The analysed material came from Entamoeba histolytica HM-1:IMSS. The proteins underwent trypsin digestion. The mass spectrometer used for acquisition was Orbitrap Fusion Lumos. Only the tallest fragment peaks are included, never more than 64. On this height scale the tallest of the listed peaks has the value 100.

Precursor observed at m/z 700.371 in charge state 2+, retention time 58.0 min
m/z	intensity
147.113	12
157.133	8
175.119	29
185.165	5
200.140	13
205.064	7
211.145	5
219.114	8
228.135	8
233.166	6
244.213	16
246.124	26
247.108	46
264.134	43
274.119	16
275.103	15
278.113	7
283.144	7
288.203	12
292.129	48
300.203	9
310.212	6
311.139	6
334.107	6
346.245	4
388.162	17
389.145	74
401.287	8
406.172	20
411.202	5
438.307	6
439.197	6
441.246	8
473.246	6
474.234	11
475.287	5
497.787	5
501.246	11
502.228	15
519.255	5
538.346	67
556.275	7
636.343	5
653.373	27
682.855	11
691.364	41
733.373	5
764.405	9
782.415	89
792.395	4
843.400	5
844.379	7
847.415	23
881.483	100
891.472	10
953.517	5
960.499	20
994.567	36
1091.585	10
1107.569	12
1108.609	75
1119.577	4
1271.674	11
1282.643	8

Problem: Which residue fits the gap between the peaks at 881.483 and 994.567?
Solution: Gap: 113.084 | Match: leucine or isoleucine (L/I) | Residue mass: 113.084

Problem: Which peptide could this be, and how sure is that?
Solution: QYNLVEDHLLR [99%]

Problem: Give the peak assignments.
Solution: 175.119 is y1; 200.140 is internal NL-CO; 228.135 is internal NL; 264.134 is a2; 274.119 is b2-H2O; 275.103 is b2-NH3; 278.113 is internal YN; 288.203 is y2; 292.129 is b2; 388.162 is b3-H2O; 389.145 is b3-NH3; 401.287 is y3; 406.172 is b3; 441.246 is y7²⁺; 497.787 is y8²⁺; 501.246 is b4-H2O; 502.228 is b4-NH3; 519.255 is b4; 538.346 is y4; 636.343 is y10²⁺; 653.373 is y5; 691.364 is prec-H2O²⁺; 764.405 is y6-H2O; 782.415 is y6; 844.379 is b7-H2O; 881.483 is y7; 994.567 is y8; 1091.585 is y9-NH3; 1108.609 is y9; 1271.674 is y10

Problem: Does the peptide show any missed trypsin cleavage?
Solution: No missed cleavages.

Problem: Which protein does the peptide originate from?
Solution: 1,4-alpha-glucan branching enzyme (EHI_106090, C4M384), residues 548 to 558; it is shared, with other genes numbering 1.

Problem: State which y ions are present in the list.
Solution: y1, y2, y3, y4, y5, y6, y7, y8, y9 and y10.

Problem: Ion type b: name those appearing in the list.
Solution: b2, b3 and b4.